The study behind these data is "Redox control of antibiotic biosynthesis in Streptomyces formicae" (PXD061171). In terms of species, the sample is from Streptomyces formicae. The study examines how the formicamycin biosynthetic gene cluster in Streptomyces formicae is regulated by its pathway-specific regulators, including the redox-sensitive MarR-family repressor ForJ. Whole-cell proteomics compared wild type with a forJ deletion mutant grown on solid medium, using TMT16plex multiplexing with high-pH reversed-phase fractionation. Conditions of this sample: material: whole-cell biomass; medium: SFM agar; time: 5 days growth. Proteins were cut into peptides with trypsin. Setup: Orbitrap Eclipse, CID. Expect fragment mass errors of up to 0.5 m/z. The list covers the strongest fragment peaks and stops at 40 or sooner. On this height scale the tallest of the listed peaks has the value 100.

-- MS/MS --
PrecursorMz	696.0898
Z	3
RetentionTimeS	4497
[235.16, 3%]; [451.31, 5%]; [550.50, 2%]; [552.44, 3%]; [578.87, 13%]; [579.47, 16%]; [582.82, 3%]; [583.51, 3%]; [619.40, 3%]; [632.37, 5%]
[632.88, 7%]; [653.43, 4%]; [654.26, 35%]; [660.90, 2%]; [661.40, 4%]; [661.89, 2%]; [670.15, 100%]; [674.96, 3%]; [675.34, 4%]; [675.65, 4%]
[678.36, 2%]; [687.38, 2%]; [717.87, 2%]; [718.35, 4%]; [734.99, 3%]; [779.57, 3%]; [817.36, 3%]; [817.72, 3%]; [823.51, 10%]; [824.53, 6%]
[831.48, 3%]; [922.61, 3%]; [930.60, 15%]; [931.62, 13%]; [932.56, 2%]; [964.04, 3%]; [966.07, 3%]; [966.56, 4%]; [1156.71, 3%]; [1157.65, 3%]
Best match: (tmtpro)-AGADVLVPHVGLTTK(tmtpro)
Conf.: 99%
Modifications: a TMTpro tag on the N-terminus and a TMTpro tag on K15 | Chemical formula: C82[13C]14H162N20[15N]4O26 | Calculated mass: 2085.2443 Da | Precursor mass error: +1.6 ppm | Share of listed intensity explained: 26% | Bonds covered: 9 of 14 | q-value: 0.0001 | Source protein: TIM-barrel signal transduction protein (KY5_0241c, A0A291Q0J3) | Organism: Streptomyces formicae | Order not fixed by the main ion series: A1-V5, P8-H9
Identified fragments:
  451.31 y(1)
  552.44 y(2)
  578.87 y(8)^2
  582.82 b(9)^2
  632.37 b(10)^2
  653.43 y(3)
  660.90 b(11)^2
  718.35 b(5)
  823.51 y(5)
  824.53 y(5) isotope
  831.48 b(6)
  922.61 y(6)
  930.60 b(7)
  1156.71 y(8)